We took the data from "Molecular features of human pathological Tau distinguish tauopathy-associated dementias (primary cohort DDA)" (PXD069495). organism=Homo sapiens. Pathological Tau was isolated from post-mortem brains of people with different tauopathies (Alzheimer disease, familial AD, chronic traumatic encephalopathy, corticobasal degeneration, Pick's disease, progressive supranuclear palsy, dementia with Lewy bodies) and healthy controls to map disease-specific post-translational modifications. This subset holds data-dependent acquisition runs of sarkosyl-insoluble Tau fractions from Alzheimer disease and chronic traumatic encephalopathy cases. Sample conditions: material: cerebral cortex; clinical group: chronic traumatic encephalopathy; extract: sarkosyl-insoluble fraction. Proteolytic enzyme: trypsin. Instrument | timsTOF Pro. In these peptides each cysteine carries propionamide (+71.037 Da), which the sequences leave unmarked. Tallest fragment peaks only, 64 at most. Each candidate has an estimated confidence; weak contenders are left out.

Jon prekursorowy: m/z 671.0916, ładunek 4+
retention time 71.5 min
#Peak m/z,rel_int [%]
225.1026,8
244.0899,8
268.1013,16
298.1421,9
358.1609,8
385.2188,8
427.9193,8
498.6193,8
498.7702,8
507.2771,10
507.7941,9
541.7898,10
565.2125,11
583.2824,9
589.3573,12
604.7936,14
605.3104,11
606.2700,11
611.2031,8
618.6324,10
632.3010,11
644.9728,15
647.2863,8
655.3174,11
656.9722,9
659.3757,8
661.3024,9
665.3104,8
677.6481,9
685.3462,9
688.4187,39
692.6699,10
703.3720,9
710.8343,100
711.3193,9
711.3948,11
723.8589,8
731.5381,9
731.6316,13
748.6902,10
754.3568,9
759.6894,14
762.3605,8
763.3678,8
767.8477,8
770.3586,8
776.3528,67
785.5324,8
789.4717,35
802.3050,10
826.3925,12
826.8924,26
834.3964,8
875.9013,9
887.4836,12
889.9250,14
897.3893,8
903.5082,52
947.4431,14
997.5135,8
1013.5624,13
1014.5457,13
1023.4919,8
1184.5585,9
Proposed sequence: VHAIQCDVRDPDMVQNTVSELIK
How sure: 90%
Modifications: only the fixed ones
Chemical formula: C113H189N33O38S2
Calculated monoisotopic mass: 2680.3313 Da
Species: Homo sapiens
Fragment annotation:
710.8343,b12(2+)
776.3528,b13(2+)
903.5082,y8
688.4187,y6
789.4717,y7
889.9250,b15(2+)
604.7936,b10(2+)
1013.5624,y9-18
1014.5457,y9-17
589.3573,y5
507.2771,y9-18(2+)
754.3568,y19(3+)
767.8477,b13-17(2+)
665.3104,b17(3+)
770.3586,b20(3+)